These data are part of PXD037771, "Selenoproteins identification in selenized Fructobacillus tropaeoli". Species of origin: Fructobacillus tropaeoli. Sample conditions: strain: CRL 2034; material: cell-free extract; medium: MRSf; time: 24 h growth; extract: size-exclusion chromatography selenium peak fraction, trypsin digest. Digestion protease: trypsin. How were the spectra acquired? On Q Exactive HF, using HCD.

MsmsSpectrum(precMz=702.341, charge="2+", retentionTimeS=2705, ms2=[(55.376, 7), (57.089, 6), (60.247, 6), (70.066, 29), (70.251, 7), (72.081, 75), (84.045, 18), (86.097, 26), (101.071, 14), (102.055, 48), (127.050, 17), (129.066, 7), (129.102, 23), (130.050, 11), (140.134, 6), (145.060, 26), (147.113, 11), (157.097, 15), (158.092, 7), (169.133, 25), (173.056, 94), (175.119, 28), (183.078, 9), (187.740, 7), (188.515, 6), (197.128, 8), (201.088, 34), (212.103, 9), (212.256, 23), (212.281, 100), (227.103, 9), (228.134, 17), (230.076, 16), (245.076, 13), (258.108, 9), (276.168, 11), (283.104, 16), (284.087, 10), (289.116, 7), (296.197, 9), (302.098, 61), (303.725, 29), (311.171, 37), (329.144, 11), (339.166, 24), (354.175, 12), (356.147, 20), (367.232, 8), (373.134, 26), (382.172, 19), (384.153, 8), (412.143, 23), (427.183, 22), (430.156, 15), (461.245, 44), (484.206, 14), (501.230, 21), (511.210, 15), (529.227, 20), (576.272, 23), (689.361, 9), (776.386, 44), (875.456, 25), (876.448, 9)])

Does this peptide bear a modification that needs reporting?
Negative.

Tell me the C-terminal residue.
R (arginine).

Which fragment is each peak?
y1 at 175.12 | y2 at 276.17 | y4 at 461.25 | y5 at 576.27 | y6 at 689.36 | y7 at 776.39 | y8 at 875.46 | b2 at 173.06 | b3 at 302.10 | b4 at 373.13 | b5 at 430.16 | b6 at 529.23 | y1-NH3 at 158.09 | b3-H2O at 284.09 | b5-H2O at 412.14 | b6-H2O at 511.21 | a2 at 145.06 | a6 at 501.23 | int AG-CO at 101.07 | int AG at 129.07 | int GV-CO at 129.10 | int GV at 157.10 | int EA-H2O at 183.08 | int EA at 201.09 | int AGV at 228.13 | int DN at 230.08 | int DE at 245.08 | int EAG at 258.11 | Imm-V at 72.08 | Imm-E-H2O at 84.05 | Imm-L/I at 86.10 | Imm-E at 102.06

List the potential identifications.
#1 GDEAGVVSLDNATR: almost certain

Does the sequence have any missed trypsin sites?
No site was missed.

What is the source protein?
3-carboxymuconate cyclase (FTRO_0021720, A0A3F3GY08), residues 61 to 74.

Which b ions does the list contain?
b2, b3, b4, b5 and b6.

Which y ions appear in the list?
y1, y2, y4, y5, y6, y7 and y8.